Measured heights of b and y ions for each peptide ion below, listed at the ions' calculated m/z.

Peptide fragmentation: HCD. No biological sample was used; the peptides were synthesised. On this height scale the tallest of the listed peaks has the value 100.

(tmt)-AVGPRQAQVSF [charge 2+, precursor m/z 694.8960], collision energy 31
166.09:14 y1
253.12:29 y2
301.21:37 b1
352.19:2 y3
355.73:16 b5++
400.28:35 b2
419.76:9 b6++
455.28:11 b7++
457.30:17 b3
480.25:2 y4
519.31:97 b8++
568.84:93 b9++
612.36:100 b10++
710.45:9 b5
835.44:2 y7
909.55:5 b7
932.49:14 y8
989.52:53 y9
1037.61:25 b8
1088.58:44 y10
1136.67:13 b9
1223.71:3 b10

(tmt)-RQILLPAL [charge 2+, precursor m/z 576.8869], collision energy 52
132.10:17 y1
203.14:24 y2
370.75:33 b4++
386.27:100 b1
427.29:6 b5++
514.33:52 b2
627.41:56 b3
740.50:33 b4
853.58:3 b5

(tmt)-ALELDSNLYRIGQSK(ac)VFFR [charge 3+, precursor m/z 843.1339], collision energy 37
175.12:39 y1
301.21:22 b1
322.19:7 y2
414.29:15 b2
469.26:10 y3
543.33:32 b3
702.89:13 b10++
771.45:56 b5
825.46:7 y6
858.48:15 b6
878.98:100 y14++
895.49:15 b14++
972.52:33 b7
980.54:21 b15++
993.03:17 y16++
1010.54:37 y8
1030.07:14 b16++
1057.56:11 y17++
1085.60:15 b8
1103.61:12 b17++
1123.63:27 y9
1177.14:15 b18++

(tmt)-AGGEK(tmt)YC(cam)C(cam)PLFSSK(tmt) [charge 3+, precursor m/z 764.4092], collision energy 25
301.21:13 b1
358.23:3 b2
376.28:10 y1
415.25:2 b3
451.28:10 b5++
454.28:12 y6++
463.31:15 y2
532.81:18 b6++
534.29:8 y7++
544.29:12 b4
550.34:40 y3
612.83:29 b7++
614.31:2 y8++
692.84:98 b8++
697.41:39 y4
741.37:10 b9++
797.91:66 b10++
810.49:8 y5
871.44:39 b11++
874.47:14 y10++
907.55:48 y6
914.96:15 b12++
958.48:4 b13++
967.50:8 y12++
996.01:20 y13++
1064.61:3 b6
1067.58:100 y7
1224.64:2 b7
1227.61:5 y8
1384.68:4 b8
1390.67:2 y9

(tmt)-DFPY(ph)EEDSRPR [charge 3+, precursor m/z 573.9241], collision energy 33
175.12:6 y1
214.64:3 y3++
258.16:100 y4++
272.17:17 y2
315.67:20 y5++
345.20:12 b1
380.19:14 y6++
444.71:5 y7++
492.27:28 b2
515.30:3 y4
589.32:1 b3
614.75:8 y9++
630.33:1 y5
688.29:11 y10++
724.80:9 b9++
773.33:3 b10++
832.35:5 b4
961.39:5 b5
1090.43:3 b6
1205.46:13 b7

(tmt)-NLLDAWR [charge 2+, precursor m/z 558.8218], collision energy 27
175.12:28 y1
344.21:9 b1
361.20:2 y2
432.24:100 y3
457.30:8 b2
547.26:3 y4
570.38:7 b3
660.35:5 y5
685.41:93 b4
756.45:24 b5
773.43:4 y6
942.52:8 b6

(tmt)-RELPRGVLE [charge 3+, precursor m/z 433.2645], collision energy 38
148.06:100 y1
193.64:44 b1++
258.16:42 b2++
261.14:30 y2
314.70:21 b3++
363.23:7 b4++
386.27:12 b1
441.28:19 b5++
469.79:47 b6++
515.31:7 b2
519.32:49 b7++
573.34:7 y5
575.87:9 b8++
628.40:5 b3
670.39:35 y6
783.47:16 y7
912.51:14 y8

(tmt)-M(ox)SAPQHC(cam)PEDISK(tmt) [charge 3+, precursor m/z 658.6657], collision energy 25
376.28:7 y1
449.23:20 b6++
459.26:16 y6++
463.31:13 y2
529.24:100 b7++
535.27:8 b3
539.28:26 y7++
576.39:14 y3
607.81:9 y8++
642.29:13 b9++
691.42:7 y4
699.80:18 b10++
756.34:11 b11++
760.39:11 b5
799.40:3 y12++
820.46:4 y5
897.45:16 b6
917.51:91 y6
1077.54:14 y7

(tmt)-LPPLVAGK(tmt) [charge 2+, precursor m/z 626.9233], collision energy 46
343.25:57 b1
376.28:23 y1
407.27:36 y6++
433.30:63 y2
440.31:8 b2
455.80:5 y7++
504.33:100 y3
603.40:66 y4
650.44:4 b4
716.49:24 y5
749.51:1 b5
813.54:35 y6
910.59:26 y7

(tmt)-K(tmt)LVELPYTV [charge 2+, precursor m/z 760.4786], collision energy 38
118.09:1 y1
219.13:13 y2
382.20:2 y3
464.82:100 b4++
479.25:8 y4
521.36:70 b5++
569.88:31 b6++
587.43:10 b1
592.33:1 y5
651.42:15 b7++
700.51:8 b2
701.94:3 b8++
799.58:9 b3
928.62:33 b4
1041.71:15 b5
1301.82:1 b7

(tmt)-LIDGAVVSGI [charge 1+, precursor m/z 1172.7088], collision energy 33
276.16:2 y3
343.25:42 b1
456.34:37 b2
571.37:83 b3
628.39:29 b4
699.42:100 b5
717.38:2 y8
798.49:97 b6
897.56:61 b7
984.59:22 b8
1041.61:10 b9

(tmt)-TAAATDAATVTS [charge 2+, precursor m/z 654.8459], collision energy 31
106.05:3 y1
207.10:42 y2
402.26:10 b2
407.21:19 y4
473.29:17 b3
544.33:53 b4
645.38:39 b5
760.40:100 b6
831.44:66 b7
902.48:66 b8
1003.53:47 b9